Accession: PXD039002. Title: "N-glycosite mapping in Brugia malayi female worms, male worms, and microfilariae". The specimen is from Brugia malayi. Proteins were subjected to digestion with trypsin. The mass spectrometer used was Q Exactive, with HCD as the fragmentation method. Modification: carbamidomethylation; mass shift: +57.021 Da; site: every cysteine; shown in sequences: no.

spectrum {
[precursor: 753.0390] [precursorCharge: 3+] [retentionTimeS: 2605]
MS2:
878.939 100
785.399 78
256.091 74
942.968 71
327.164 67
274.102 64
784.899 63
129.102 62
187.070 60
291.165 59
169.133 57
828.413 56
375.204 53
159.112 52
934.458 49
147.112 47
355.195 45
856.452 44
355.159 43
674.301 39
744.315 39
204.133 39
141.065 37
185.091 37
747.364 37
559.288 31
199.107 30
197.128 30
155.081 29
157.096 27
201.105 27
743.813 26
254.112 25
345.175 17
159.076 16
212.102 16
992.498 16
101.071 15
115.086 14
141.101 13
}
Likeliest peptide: ADSVQTSPSSSPEKPVTPSPMK - highly likely
Chemical formula: C95H157N25O36S | Precursor mass error: +0.4 ppm | Explained intensity: 71% | Precursor neutral mass: 2256.095 Da | Residues the ladder does not order: A1-D2, P8-K14, P15-T17, P18-S19, P20-M21
Marked peaks: 101.071 is Q immonium, 129.102 is y1-H2O, 147.112 is y1, 157.096 is int SP-CO, 159.076 is a2, 169.133 is int PV-CO, 185.091 is int SP, 187.070 is b2, 197.128 is int PV, 199.107 is int TP, 256.091 is b3-H2O, 274.102 is b3, 355.159 is b4-H2O, 355.195 is int PEK, 375.204 is y3, 559.288 is y5, 747.364 is p-NH3³⁺, 784.899 is y15²⁺, 785.399 is y15²⁺ isotope, 828.413 is y16²⁺, 856.452 is y8, 878.939 is y17²⁺, 934.458 is y18-NH3²⁺, 942.968 is y18²⁺, 992.498 is y19²⁺